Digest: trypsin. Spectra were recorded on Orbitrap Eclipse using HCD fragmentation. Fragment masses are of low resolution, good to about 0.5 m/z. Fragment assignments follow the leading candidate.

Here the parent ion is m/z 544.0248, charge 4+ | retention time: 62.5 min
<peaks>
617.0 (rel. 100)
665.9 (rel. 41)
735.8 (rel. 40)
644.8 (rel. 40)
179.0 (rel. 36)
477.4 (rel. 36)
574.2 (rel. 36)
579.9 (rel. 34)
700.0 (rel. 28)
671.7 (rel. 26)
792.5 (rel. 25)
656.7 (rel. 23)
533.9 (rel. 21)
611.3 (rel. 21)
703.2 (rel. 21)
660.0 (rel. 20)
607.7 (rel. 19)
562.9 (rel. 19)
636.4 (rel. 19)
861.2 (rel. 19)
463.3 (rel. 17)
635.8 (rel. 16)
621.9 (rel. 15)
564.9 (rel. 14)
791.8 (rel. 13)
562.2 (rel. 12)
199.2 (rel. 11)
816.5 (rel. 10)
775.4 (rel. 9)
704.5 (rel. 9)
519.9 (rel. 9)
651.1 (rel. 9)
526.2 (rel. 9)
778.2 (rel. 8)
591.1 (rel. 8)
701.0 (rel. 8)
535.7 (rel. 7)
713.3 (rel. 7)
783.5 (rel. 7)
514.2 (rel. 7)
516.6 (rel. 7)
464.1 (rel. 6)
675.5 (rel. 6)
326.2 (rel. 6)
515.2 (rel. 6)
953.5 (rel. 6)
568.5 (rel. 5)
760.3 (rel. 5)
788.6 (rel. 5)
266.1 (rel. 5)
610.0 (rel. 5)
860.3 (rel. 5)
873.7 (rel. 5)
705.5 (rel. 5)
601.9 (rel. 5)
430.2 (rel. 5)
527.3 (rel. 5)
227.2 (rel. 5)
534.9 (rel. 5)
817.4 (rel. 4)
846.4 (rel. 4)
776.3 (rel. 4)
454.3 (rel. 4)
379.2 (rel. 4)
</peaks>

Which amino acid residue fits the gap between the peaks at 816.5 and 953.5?
The difference is 137.0, which corresponds to histidine (H), residue mass 137.1.

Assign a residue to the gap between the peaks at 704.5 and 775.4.
The residue matching the gap of 70.9 is alanine (A), residue mass 71.0.

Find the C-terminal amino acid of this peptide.
It is cysteine (C).

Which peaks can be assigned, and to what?
179.0 (y1 +C[Carbamidomethyl]), 326.2 (y2 +F), 454.3 (y3 +Q), 591.1 (y4 +H), 704.5 (y5 +L), 775.4 (y6 +A), 703.2 (b6), 816.5 (b7 +L), 953.5 (b8 +H), 477.4 (b8++), 562.2 (b10++ +IG), 635.8 (b11++ +F), 700.0 (b12++ +Q), 617.0 (b16+++), 665.9 (b17+++ +F), 379.2 (a3), 533.9 (b9++ or y13+++), 574.2 (b15+++ or y4-NH3), 735.8 (y12++ or b13++), 705.5 (y5 iso1), 776.3 (y6 iso1), 817.4 (b7 iso1)

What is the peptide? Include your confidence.
YSRPAQLHIGFQALHQFC[Carbamidomethyl]
Assignment confidence: 99%

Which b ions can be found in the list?
b6, b7, b8, b10, b11, b12, b16 and b17.

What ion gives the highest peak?
What appears at m/z 617.0 is b16+++, namely the first 16 residues (YSRPAQLHIGFQALHQ), charge 3+.

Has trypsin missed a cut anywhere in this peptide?
Missed sites: 0.

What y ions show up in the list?
y1, y2, y3, y4, y5 and y6.